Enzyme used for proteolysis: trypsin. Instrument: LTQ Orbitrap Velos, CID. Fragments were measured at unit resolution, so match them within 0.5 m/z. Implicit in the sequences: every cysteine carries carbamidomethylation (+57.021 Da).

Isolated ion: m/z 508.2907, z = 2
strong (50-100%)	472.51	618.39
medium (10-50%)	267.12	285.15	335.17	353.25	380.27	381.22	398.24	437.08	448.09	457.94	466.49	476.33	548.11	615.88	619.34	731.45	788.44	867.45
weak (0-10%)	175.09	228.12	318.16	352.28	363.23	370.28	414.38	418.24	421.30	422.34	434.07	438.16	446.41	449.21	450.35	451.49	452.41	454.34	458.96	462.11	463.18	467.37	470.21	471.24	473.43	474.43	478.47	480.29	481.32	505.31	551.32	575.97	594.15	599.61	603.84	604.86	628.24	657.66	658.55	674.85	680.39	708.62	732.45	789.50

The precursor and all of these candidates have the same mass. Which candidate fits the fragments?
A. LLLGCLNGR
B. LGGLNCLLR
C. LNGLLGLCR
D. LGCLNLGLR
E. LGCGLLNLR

Answer: C (LNGLLGLCR).

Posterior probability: 0.99
Assigned peaks: 175.09 y1; 228.12 b2; 267.12 b3-H2O; 285.15 b3; 318.16 y2-NH3; 335.17 y2; 370.28 a4; 380.27 b4-H2O; 381.22 b4-NH3; 398.24 b4; 448.09 y3; 505.31 y4; 551.32 b6-NH3; 618.39 y5; 619.34 y5 iso1; 731.45 y6; 732.45 y6 iso1; 788.44 y7; 789.50 y7 iso1